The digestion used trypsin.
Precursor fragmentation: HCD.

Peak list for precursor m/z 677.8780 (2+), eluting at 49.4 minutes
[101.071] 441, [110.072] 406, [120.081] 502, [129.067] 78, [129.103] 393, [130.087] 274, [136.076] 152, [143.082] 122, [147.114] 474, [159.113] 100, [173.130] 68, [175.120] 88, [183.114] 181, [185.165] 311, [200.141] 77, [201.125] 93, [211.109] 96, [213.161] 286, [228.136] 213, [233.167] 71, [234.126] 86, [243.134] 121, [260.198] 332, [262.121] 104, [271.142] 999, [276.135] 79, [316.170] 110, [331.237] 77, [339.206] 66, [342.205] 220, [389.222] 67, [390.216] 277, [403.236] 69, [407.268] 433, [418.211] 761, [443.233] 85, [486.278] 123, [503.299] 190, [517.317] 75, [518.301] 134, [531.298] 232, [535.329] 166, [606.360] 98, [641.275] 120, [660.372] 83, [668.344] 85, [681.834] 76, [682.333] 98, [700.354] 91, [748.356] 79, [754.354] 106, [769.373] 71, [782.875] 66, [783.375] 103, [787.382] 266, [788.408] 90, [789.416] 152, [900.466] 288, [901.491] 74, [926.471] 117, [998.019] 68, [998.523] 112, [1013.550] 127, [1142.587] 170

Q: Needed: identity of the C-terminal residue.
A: Lysine, i.e. K.

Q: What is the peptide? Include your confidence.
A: VLEILSGHDMIK - 0.99

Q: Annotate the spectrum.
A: imm(H) = 110.072, y1-18 = 129.103, y1-17 = 130.087, y1 = 147.114, a2 = 185.165, b2 = 213.161, y2 = 260.198, b3 = 342.205, y6-18 = 682.333, y6 = 700.354, y7-18 = 769.373, y7 = 787.382, y8 = 900.466, y9 = 1013.550, y10 = 1142.587

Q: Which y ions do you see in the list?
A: y1, y2, y6, y7, y8, y9 and y10.

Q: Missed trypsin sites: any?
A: No missed cleavages.

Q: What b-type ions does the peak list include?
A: b2 and b3.